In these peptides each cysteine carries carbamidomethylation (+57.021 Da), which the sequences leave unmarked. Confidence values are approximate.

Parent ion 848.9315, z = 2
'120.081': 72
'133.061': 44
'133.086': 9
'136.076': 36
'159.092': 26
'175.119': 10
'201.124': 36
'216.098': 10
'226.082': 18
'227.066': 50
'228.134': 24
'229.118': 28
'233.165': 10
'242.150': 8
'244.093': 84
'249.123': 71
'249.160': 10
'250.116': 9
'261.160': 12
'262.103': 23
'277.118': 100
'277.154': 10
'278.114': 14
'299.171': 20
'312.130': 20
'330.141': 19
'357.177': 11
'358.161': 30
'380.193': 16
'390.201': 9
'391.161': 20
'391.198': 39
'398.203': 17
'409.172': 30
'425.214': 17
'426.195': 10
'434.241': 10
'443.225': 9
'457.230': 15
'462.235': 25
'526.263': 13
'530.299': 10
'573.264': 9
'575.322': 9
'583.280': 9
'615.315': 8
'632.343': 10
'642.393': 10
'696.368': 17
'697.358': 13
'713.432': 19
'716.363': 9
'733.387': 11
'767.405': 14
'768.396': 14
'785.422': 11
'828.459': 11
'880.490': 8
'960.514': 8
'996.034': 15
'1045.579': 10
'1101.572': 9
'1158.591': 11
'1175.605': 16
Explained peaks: immonium F at 120.081 | y(1) at 133.061 | immonium Y at 136.076 | internal GLA at 242.150 | y(2)-H2O at 244.093 | y(2) at 262.103 | internal ALN at 299.171 | b(4)-H2O at 312.130 | b(4) at 330.141 | internal IFE at 390.201 | y(3)-H2O at 391.161 | internal LNY at 391.198 | y(3) at 409.172 | b(5)-H2O at 425.214 | b(5)-NH3 at 426.195 | b(5) at 443.225 | internal ALNY at 462.235 | b(6)-H2O at 526.263 | b(7)-H2O at 583.280 | b(8)-H2O at 696.368 | b(8)-NH3 at 697.358 | b(9)-H2O at 767.405 | b(9) at 785.422 | b(10)-H2O at 880.490 | b(12) at 1175.605
Possible sequences:
1) GGNTLTGLALNYIFEN (confidence 90%)
Formula: C76H117N19O25; Precursor error: +1.0 ppm; Protein: Collagen alpha-1(XIV) chain (COL14A1, Q05707); Protein positions: 232-247; Protein's organism: Homo sapiens; Precursor neutral mass: 1695.848 Da; Cleavage: one end was not made by the enzyme; Order taken from the database: G1-T4, T6-A9, L10-Y12

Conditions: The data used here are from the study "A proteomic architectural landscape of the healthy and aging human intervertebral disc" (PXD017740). Species of origin: Homo sapiens. Recorded for this sample: material: intervertebral disc; extract: 4M guanidine hydrochloride extract, tryptic peptides; fraction: high pH reversed-phase fraction 2. The digestion used trypsin. Which instrument and fragmentation? Orbitrap Fusion Lumos and HCD.